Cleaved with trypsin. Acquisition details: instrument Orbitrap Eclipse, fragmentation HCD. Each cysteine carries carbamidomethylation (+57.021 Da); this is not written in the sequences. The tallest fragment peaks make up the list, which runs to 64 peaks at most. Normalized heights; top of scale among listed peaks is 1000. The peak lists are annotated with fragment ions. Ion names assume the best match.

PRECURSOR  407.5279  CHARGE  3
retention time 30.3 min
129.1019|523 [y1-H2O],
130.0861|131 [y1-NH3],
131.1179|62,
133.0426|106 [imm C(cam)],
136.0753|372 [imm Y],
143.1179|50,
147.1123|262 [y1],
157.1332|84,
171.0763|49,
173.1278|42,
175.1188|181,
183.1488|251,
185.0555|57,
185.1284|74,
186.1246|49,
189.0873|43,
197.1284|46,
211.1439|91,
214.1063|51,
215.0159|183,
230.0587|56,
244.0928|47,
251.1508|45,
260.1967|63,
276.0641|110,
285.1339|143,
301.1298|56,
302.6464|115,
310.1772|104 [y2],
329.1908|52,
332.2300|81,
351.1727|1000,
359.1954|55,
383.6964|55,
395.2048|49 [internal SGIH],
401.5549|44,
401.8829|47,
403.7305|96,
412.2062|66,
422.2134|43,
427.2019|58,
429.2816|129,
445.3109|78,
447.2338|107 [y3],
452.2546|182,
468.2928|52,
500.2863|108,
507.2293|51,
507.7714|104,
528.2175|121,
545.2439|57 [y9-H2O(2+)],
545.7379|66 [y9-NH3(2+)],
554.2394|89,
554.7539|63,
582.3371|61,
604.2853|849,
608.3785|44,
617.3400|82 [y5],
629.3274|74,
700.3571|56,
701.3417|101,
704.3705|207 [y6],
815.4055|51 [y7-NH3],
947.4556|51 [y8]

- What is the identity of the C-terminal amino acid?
  Lysine, symbol K.

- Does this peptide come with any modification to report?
  None to report.

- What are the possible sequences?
  ICDQSGIHYK, 99%